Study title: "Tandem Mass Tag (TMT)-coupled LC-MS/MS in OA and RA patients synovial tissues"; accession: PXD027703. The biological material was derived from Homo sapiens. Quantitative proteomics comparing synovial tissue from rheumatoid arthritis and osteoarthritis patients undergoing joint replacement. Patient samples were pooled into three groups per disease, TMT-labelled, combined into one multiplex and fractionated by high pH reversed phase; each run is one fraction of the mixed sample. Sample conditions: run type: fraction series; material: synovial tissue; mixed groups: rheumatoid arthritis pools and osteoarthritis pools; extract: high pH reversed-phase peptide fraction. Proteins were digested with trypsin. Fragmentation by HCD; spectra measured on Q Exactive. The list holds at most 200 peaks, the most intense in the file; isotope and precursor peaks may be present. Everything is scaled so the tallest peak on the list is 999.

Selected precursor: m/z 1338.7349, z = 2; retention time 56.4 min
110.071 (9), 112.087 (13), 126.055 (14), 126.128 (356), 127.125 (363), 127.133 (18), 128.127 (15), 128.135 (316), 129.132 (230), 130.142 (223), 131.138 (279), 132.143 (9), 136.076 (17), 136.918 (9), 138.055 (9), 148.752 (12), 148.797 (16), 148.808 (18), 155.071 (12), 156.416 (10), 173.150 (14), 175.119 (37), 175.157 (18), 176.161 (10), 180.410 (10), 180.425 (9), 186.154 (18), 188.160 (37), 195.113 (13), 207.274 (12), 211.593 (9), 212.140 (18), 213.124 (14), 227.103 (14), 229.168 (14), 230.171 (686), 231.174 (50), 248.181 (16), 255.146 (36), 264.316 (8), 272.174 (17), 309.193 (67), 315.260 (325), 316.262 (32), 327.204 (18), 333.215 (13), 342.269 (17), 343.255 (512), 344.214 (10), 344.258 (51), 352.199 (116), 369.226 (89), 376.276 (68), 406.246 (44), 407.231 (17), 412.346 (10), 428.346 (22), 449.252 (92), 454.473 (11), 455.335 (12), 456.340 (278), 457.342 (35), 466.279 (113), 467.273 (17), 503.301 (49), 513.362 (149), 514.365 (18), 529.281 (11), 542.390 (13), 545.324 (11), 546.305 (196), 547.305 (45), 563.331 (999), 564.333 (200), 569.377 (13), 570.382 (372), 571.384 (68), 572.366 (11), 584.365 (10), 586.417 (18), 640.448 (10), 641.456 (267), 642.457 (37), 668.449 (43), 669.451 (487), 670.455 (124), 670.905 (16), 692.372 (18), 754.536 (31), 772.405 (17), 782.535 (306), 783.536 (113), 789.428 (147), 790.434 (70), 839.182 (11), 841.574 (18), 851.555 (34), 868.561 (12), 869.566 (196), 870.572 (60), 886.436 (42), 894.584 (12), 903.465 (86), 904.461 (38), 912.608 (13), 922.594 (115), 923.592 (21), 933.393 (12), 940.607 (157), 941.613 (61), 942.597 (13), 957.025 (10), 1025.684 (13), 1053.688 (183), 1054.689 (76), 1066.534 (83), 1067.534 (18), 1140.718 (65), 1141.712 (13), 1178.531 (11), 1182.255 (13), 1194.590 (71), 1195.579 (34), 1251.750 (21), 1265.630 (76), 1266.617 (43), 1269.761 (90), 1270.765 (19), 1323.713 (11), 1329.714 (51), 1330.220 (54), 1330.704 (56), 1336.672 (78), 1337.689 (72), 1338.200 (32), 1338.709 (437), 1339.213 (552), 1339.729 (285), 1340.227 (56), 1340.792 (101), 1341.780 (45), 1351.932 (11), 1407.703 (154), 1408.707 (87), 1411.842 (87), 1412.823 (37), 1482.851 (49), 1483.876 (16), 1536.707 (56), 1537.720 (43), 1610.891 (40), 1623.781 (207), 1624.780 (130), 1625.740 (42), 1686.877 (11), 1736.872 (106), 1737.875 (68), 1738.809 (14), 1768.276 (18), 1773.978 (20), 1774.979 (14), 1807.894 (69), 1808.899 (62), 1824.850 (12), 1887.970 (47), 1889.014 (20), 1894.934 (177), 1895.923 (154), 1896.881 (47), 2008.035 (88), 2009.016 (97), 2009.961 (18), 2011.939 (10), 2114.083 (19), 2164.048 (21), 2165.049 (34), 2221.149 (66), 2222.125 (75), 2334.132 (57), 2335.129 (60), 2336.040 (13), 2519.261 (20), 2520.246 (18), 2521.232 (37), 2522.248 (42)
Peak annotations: 112.087 [Imm-R-NH3]; 126.128 [reporter ion]; 127.125 [reporter ion]; 127.133 [reporter ion]; 128.127 [reporter ion]; 128.135 [reporter ion]; 129.132 [reporter ion]; 130.142 [reporter ion]; 131.138 [reporter ion]; 132.143 [reporter ion isotope]; 136.076 [Imm-Y]; 175.119 [y1]; 195.113 [PP internal]; 227.103 [PE internal]; 230.171 [intact tag]; 231.174 [intact tag isotope]; 255.146 [y2-NH3]; 272.174 [y2]; 315.260 [a1]; 316.262 [a1 isotope]; 327.204 [LGGV internal]; 343.255 [b1]; 344.258 [b1 isotope]; 352.199 [y3-NH3]; 369.226 [y3]; 428.346 [a2]; 449.252 [y4-NH3]; 456.340 [b2]; 457.342 [b2 isotope]; 466.279 [y4]; 513.362 [b3]; 514.365 [b3 isotope]; 542.390 [a4]; 546.305 [y5-NH3]; 547.305 [y5-NH3 isotope]; 563.331 [y5]; 564.333 [y5 isotope]; 570.382 [b4]; 571.384 [b4 isotope]; 641.456 [a5]; 642.457 [a5 isotope]; 669.451 [b5]; 670.455 [b5 isotope]; 692.372 [y6]; 754.536 [a6]; 772.405 [y7-NH3]; 782.535 [b6]; 783.536 [b6 isotope]; 789.428 [y7]; 790.434 [y7 isotope]; 841.574 [a7]; 851.555 [b7-H2O]; 869.566 [b7]; 870.572 [b7 isotope]; 886.436 [y8-NH3]; 903.465 [y8]; 904.461 [y8 isotope]; 912.608 [a8]; 922.594 [b8-H2O]; 923.592 [b8-H2O isotope]; 940.607 [b8]; 941.613 [b8 isotope]; 1053.688 [b9]; 1054.689 [b9 isotope]; 1066.534 [y9]; 1067.534 [y9 isotope]; 1140.718 [b10]; 1141.712 [b10 isotope]; 1194.590 [y10]; 1251.750 [b11-H2O]; 1265.630 [y11]; 1269.761 [b11]; 1270.765 [b11 isotope]; 1329.714 [parent-H2O 2+]; 1330.220 [parent-H2O 2+ isotope]; 1336.672 [y12]; 1340.792 [b12]; 1407.703 [y13]; 1408.707 [y13 isotope]; 1411.842 [b13]; 1623.781 [y15]; 1624.780 [y15 isotope]; 1736.872 [y16]; 1737.875 [y16 isotope]; 1773.978 [b16]; 1774.979 [b16 isotope]; 1807.894 [y17]; 1808.899 [y17 isotope]; 1894.934 [y18]; 1895.923 [y18 isotope]; 2008.035 [y19]; 2221.149 [y22]
Peptide: [TMT6plex]-ILGGVISAISEAAAQYNPEPPPPR
Confidence: 99%
Modified residues: a TMT 6/10/11-plex tag on the N-terminus
Chemical formula: C118[13C]4H195N30[15N]O36
Calculated mass: 2675.4486 Da
Bonds covered: 23 of 23
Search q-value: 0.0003
Precursor neutral mass: 2675.455 Da